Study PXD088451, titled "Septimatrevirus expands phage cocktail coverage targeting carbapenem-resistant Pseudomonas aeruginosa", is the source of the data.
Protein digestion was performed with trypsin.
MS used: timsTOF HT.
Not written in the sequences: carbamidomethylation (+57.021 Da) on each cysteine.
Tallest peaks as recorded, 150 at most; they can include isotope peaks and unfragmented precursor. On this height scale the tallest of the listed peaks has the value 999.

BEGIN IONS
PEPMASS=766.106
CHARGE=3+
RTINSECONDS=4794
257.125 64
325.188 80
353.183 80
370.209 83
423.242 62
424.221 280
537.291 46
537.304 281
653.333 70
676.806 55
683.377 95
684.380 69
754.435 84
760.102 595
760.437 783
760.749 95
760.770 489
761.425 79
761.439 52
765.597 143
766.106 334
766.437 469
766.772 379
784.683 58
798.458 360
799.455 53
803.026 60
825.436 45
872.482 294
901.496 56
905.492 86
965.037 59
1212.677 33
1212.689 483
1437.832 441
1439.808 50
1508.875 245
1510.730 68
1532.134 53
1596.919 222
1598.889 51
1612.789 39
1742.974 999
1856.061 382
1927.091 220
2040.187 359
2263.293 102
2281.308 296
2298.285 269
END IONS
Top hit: QQIALFSAPKPPISVTASLAEK
Certainty: 90%
Calculated monoisotopic mass: 2295.2838 Da
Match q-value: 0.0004
Observed mass: 2295.296 Da
Assigned peaks:
257.125,b_2
353.183,b_3-NH3
370.209,b_3
424.221,b_4-NH3
537.304,b_5-NH3
760.102,p-H2O³⁺
760.437,p-H2O³⁺ isotope
760.770,p-H2O³⁺ 2nd isotope
766.106,p³⁺
766.437,p³⁺ isotope
766.772,p³⁺ 2nd isotope
798.458,y_16²⁺
905.492,y_9
1212.689,y_12
1437.832,y_14
1508.875,y_15
1742.974,y_17
1856.061,y_18
1927.091,y_19
2040.187,y_20